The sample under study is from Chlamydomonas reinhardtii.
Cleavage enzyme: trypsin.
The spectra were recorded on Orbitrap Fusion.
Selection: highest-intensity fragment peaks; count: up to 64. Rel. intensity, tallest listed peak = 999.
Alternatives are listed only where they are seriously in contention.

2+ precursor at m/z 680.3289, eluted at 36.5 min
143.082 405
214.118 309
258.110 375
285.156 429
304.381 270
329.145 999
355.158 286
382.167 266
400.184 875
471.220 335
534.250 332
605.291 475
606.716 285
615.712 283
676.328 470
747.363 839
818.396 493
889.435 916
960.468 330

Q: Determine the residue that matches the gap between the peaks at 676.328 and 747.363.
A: The separation is 71.035, consistent with alanine (A) at residue mass 71.037.

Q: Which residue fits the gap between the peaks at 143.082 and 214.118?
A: Gap of 71.036 observed, consistent with residue mass 71.037 for alanine (A).

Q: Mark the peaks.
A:
- y5, 534.250
- y6, 605.291
- y7, 676.328
- y8, 747.363
- y9, 818.396
- y10, 889.435
- y11, 960.468
- b2, 143.082
- b3, 214.118
- b4, 329.145
- b5, 400.184
- b6, 471.220
- b5-H2O, 382.167
- internal AAD, 258.110
- internal AAAA, 285.156

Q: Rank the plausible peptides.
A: AAADAAAAAAANGESK
Confidence in the match: 0.99